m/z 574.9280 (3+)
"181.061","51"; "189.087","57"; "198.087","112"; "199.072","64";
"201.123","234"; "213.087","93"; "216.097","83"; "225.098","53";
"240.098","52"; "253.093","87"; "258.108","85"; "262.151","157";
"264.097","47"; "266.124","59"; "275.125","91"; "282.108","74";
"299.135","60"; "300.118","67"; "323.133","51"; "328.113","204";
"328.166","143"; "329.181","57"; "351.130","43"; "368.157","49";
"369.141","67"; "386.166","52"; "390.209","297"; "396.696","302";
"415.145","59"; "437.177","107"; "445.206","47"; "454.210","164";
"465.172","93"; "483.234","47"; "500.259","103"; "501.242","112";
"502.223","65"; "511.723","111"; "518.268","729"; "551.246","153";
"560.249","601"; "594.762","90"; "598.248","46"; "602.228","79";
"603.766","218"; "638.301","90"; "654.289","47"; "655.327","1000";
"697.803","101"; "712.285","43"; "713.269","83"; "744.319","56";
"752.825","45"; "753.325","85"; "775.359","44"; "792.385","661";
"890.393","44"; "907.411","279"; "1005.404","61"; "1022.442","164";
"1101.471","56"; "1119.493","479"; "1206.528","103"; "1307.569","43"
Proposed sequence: SLQSTSPDDHHQQSR
How sure: probable
Alternatives: nothing close
Modifications: none | Error: -5.5 ppm | Intensity explained: 88% | Bonds covered: 12 of 14 | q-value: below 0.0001 | From protein: Phosphatidylinositol 4-phosphate 5-kinase (LMXM_05_1080, E9AKL5) | Location: 551-565 | Neutral mass: 1721.762 Da | Order not shown by the fragments: S1-L2, S14-R15
Explained peaks:
y2 262.151
y3 390.209
y4 518.268
y5 655.327
y5^2 328.166
y6 792.385
y6^2 396.696
y7 907.411
y7^2 454.210
y8 1022.442
y8^2 511.723
y9 1119.493
y9^2 560.249
y10 1206.528
y10^2 603.766
y11 1307.569
y11^2 654.289
y12^2 697.803
b2 201.123
b3 329.181
y4-18 500.259
y4-17 501.242
y5-17 638.301
y6-17 775.359
y7-17 890.393
y7-18^2 445.206
y8-17 1005.404
y9-18 1101.471
y9-18^2 551.246
y10-18^2 594.762
y13-18^2 752.825
y13-17^2 753.325
ST internal 189.087
QS-18 internal 198.087
PD internal 213.087
QS internal 216.097
DH-28 internal 225.098
DH internal 253.093
HQ internal 266.124
HH internal 275.125
SPD-18 internal 282.108
SPD internal 300.118
PDD internal 328.113
SPDD internal 415.145
PDDH internal 465.172
PDDHH internal 602.228

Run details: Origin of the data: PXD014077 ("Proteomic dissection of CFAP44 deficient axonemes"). Sampled organism(s): Leishmania mexicana MHOM/GT/2001/U1103. Sample conditions: strain: MHOM/GT/2001/U1103 Cas9 T7; material: flagellar skeletons (axonemes) of promastigotes; genotype: parental (Cas9 T7); extract: detergent- and salt-insoluble flagellar skeleton fraction. Protease: trypsin. The measurements used Q Exactive as the mass spectrometer and HCD for fragmentation.